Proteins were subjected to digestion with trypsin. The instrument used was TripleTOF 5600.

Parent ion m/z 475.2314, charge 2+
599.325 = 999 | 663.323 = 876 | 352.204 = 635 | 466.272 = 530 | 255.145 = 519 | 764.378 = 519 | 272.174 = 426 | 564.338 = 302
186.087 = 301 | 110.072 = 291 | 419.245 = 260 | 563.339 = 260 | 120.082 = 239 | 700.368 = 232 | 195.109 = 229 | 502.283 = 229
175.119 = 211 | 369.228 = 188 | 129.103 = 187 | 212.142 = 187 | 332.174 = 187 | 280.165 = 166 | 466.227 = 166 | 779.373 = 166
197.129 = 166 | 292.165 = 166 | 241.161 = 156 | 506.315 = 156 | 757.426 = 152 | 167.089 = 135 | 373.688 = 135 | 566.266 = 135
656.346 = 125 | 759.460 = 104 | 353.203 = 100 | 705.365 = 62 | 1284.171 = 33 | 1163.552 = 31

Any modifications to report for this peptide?
Yes. On the peptide: oxidation on M5.

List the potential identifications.
- GQTPM(+15.99)FPR | 0.99

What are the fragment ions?
175.119 [y1 +R], 272.174 [y2 +P], 419.245 [y3 +F], 566.266 [y4 +M(+15.99)], 663.323 [y5 +P], 764.378 [y6 +T], 186.087 [b2 +GQ], 255.145 [y2-NH3], 373.688 [y6-H2O^2+], 466.227 [precursor-H2O^2+], 120.082 [Imm-F]